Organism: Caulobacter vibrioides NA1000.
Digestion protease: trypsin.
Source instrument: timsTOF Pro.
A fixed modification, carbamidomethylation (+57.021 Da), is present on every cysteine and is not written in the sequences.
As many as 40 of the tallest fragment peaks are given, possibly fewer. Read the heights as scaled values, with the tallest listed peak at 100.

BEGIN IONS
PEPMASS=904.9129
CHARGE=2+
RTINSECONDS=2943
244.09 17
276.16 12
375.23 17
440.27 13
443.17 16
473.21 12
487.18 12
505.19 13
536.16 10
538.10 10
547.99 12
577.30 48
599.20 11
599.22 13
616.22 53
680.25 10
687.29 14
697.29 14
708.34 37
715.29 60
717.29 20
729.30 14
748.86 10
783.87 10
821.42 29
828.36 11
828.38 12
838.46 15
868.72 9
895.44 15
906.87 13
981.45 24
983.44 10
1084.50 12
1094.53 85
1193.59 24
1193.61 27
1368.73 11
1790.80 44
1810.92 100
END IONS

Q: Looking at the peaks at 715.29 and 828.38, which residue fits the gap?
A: They sit 113.09 apart, and that matches leucine or isoleucine (L/I) (residue mass 113.08).

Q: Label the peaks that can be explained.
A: y2 at 276.16 | y3 at 375.23 | y5 at 577.30 | y6 at 708.34 | y7 at 821.42 | y8 at 981.45 | y9 at 1094.53 | y10 at 1193.61 | b2 at 244.09 | b4 at 487.18 | b5 at 616.22 | b6 at 715.29 | b7 at 828.38 | b5-NH3 at 599.20 | b6-H2O at 697.29 | a6 at 687.29

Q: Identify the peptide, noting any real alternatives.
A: DQDQEVLCLMDSVTR
Confidence in the match: 99%

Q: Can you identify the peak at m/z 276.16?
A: m/z 276.16 represents y2, namely the last 2 residues (TR), charge 1+.

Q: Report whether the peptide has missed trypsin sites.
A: Zero missed sites.

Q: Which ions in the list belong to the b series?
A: b2, b4, b5, b6 and b7.

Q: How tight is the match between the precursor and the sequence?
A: m/z calculated: 904.9113. Resulting error: +1.8 ppm.